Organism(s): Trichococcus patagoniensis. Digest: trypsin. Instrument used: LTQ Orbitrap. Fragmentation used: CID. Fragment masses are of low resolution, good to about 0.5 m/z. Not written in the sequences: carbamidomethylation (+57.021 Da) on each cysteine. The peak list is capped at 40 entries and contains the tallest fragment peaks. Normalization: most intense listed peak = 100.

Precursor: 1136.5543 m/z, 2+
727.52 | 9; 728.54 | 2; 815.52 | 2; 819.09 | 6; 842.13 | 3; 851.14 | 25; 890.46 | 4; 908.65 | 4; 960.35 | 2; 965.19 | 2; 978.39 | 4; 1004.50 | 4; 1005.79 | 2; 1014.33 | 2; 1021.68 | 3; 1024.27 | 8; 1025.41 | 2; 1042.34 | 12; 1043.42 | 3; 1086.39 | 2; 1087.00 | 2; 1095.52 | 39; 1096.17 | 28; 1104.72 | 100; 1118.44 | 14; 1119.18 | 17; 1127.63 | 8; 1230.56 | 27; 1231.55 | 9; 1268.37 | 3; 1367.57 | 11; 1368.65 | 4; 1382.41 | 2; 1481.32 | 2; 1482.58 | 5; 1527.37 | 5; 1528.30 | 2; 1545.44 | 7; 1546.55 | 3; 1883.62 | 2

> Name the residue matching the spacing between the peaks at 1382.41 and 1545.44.
It works out to 163.03, which fits tyrosine (Y) (residue mass 163.06).

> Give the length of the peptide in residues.
The peptide has 19 residues.

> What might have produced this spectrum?
ETLLDAM(ox)DHPENYPQLTIR
Confidence: 99%
Not ruled out: none

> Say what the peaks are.
ion	m/z
y10+	1230.56
y14++	851.14
b9+	1042.34
y11+	1367.57
y10+ iso1	1231.55
y6+	727.52
precursor-H2O++	1127.63
b9-H2O+	1024.27
b13+	1545.44
y12+	1482.58
y8+	1004.50
y11+ iso1	1368.65
y7+	890.46
b13+ iso1	1546.55
b9+ iso1	1043.42
b11+	1268.37
y17++	1021.68
b12+	1382.41
b9-H2O+ iso1	1025.41
y6+ iso1	728.54
a9+	1014.33